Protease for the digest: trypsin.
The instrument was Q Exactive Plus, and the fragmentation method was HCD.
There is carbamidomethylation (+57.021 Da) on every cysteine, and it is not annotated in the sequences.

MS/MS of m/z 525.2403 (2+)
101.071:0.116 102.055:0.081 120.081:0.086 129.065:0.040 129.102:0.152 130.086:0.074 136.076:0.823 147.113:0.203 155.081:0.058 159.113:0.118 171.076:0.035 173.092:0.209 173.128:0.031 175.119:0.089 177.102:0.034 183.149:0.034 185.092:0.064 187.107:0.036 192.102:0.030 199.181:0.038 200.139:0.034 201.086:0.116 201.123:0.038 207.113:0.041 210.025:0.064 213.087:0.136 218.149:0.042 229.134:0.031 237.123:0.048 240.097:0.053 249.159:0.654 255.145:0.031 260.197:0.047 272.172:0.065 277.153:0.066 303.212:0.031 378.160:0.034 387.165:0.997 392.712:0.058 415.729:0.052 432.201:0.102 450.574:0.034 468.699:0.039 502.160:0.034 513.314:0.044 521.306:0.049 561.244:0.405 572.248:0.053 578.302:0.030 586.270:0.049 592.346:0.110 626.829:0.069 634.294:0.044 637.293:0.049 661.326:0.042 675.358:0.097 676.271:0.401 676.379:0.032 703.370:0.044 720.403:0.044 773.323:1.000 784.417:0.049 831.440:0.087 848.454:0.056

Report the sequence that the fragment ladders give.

At charge 2+, a precursor m/z of 525.2403 gives a neutral mass of 1048.466 Da.

y ladder, read from the C-terminal end, beginning with water plus a proton (19.018):
y1 175.119: +156.101 = R
y2 272.172: +97.053 = P
y3 432.201: +160.029 = C(+57.02)
y4 561.244: +129.043 = E
y5 676.271: +115.027 = D
y6 773.323: +97.052 = P
Last y -> MH+ (whole peptide): 276.15 = a mass that would fit L/I + Y

That gives <276.15>PDECPR; these steps do not settle the rest.

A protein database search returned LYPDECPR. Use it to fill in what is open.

276.15 = LY (calculated 276.147)
The peptide's calculated mass is 1048.465 Da.

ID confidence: 99%
Labelled peaks: 102.06 -> immonium E | 136.08 -> immonium Y | 175.12 -> y1 | 185.09 -> internal-PD-28 | 213.09 -> internal-PD | 249.16 -> a2 | 255.15 -> y2-17 | 272.17 -> y2 | 277.15 -> b2 | 378.16 -> y6-18(2+) | 387.17 -> y6(2+) | 432.20 -> y3 | 468.70 -> y7(2+) | 502.16 -> internal-PDEC | 561.24 -> y4 | 676.27 -> y5 | 773.32 -> y6